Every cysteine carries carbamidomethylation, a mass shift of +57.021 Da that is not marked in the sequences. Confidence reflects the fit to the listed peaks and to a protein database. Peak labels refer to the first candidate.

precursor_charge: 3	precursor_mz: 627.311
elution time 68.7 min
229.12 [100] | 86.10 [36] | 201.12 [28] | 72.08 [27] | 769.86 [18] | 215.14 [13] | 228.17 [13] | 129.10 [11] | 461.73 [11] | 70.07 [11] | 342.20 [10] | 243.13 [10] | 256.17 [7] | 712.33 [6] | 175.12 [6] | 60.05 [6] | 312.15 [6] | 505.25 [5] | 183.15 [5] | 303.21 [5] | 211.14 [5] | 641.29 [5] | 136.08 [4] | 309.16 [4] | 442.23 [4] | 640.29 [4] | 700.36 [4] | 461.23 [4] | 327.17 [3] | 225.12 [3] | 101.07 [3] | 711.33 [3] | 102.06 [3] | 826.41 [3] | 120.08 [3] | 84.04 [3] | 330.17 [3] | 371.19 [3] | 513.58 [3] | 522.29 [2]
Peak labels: 229.12 = b(2), 86.10 = L/I immonium, 201.12 = a(2), 72.08 = V immonium, 769.86 = y(12)^2, 215.14 = internal EI-CO, 70.07 = P immonium, 342.20 = b(3), 243.13 = internal EI, 712.33 = y(11)-H2O^2, 175.12 = y(1), 60.05 = S immonium, 183.15 = internal IP-CO, 303.21 = y(2), 211.14 = internal IP, 136.08 = Y immonium, 309.16 = internal PTQ-H2O, 327.17 = internal PTQ, 225.12 = internal EI-H2O, 101.07 = Q immonium, 102.06 = E immonium, 826.41 = y(13)^2, 84.04 = E-H2O immonium, 513.58 = y(12)^3, 522.29 = b(5)-H2O
First choice: VEIPTQWNYSTEEKR - 90%
Bonds covered: 4 of 14
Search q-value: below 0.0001
Protein: 2-oxoglutarate dehydrogenase, mitochondrial (CNAG_03674, J9VKN8)
Position in protein: 237-251
Precursor neutral mass: 1878.911 Da
Stretches of unproven order: V1-E2, P4-E13

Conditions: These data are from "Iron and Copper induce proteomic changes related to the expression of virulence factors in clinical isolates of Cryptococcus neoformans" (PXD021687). Organism: Cryptococcus neoformans VNI. Experimental condition: strain: clinical isolate 2807 (VNI); material: cytoplasmic protein extract of yeast cells; medium: minimal medium. For digestion, trypsin was used. MS instrument: Q Exactive HF.